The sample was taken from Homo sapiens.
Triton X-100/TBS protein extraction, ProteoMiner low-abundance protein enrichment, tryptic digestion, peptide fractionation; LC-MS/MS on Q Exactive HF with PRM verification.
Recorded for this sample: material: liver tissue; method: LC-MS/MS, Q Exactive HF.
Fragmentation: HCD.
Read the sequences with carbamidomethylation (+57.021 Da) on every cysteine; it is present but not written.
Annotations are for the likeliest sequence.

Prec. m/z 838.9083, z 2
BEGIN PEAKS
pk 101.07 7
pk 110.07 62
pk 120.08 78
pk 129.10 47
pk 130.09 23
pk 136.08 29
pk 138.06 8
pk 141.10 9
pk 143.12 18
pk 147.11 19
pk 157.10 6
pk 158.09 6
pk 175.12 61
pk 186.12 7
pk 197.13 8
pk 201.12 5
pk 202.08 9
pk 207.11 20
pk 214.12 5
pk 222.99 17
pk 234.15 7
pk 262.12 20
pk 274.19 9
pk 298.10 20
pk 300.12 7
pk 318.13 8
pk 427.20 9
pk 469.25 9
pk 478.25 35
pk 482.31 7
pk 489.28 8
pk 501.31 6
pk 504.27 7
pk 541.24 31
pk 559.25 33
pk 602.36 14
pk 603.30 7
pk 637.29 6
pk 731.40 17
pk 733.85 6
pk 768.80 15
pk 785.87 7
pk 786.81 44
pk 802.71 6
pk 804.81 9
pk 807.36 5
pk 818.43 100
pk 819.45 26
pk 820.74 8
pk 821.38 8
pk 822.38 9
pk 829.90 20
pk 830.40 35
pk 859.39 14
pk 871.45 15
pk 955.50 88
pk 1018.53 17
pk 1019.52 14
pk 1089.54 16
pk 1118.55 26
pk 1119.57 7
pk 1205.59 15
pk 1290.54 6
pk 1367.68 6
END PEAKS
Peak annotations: 175.12 (y1), 274.19 (y2), 501.31 (y4), 602.36 (y5), 731.40 (y6), 818.43 (y7), 955.50 (y8), 478.25 (y8++), 1118.55 (y9), 1205.59 (y10), 603.30 (y10++), 733.85 (y12++), 559.25 (b5), 859.39 (b7), 1290.54 (b11), 158.09 (y1-NH3), 469.25 (y8-H2O++), 541.24 (b5-H2O), 829.90 (precursor-H2O++), 830.40 (precursor-NH3++), 202.08 (internal NS), 262.12 (internal FN), 300.12 (internal SET-H2O), 318.13 (internal SET), 101.07 (Q immonium), 110.07 (H immonium), 120.08 (F immonium), 136.08 (Y immonium)
Interpretation: [Gln->pyro-Glu]-QVFNSYHSETNIVR (99%)
Mods: cyclisation to pyroglutamate on the N-terminus; Theoretical neutral mass: 1675.7954 Da; Precursor mass error: +3.9 ppm; Matched intensity: 62%; Bond coverage: 11 of 13; Observed mass: 1675.802 Da